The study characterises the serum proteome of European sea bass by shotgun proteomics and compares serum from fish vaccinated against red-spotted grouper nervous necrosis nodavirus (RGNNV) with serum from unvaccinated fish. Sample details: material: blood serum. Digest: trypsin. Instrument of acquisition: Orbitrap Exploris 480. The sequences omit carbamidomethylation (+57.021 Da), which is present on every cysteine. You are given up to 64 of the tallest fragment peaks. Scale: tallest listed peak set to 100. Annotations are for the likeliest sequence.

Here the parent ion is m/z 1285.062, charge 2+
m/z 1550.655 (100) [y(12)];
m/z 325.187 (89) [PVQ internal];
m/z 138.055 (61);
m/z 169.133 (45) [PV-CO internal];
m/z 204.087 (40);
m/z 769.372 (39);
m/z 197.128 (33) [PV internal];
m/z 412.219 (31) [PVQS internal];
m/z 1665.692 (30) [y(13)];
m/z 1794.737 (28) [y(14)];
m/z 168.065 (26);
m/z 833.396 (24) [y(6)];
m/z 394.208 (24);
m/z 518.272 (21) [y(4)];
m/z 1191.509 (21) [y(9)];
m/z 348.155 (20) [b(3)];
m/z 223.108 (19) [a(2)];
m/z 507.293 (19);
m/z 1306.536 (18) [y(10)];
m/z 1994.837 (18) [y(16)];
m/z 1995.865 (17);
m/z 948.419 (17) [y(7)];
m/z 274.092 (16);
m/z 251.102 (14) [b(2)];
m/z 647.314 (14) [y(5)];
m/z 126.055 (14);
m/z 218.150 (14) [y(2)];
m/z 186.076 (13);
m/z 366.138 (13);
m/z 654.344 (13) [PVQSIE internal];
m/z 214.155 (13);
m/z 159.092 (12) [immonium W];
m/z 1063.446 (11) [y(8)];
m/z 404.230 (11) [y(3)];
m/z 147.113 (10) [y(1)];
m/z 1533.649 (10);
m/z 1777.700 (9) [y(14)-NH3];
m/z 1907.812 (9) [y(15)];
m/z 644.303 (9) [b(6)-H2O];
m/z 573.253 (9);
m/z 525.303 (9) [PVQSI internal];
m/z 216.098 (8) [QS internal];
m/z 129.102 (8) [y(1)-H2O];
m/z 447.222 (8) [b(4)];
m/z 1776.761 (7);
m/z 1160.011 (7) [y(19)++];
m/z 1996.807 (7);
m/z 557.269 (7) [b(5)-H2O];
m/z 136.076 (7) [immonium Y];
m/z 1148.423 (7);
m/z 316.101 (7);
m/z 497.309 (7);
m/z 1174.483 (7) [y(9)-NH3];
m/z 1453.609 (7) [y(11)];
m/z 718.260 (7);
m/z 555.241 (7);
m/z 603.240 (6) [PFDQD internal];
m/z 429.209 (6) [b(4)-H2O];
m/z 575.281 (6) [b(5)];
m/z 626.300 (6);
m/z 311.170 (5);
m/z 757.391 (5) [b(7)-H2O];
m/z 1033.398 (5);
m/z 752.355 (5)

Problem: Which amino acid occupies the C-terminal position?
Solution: Lysine, K.

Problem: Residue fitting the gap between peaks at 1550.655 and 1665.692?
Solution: The interval measures 115.037 and matches aspartate (D), residue mass 115.027.

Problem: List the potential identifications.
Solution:
1. SYPVQSIEDPFDQDDWENWAK | secure

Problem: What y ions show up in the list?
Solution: y1, y2, y3, y4, y5, y6, y7, y8, y9, y10, y11, y12, y13, y14, y15, y16 and y19.

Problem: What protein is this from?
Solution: Beta-enolase (A0A8C4E093), residues 313 to 333; it is shared, with other genes numbering 4.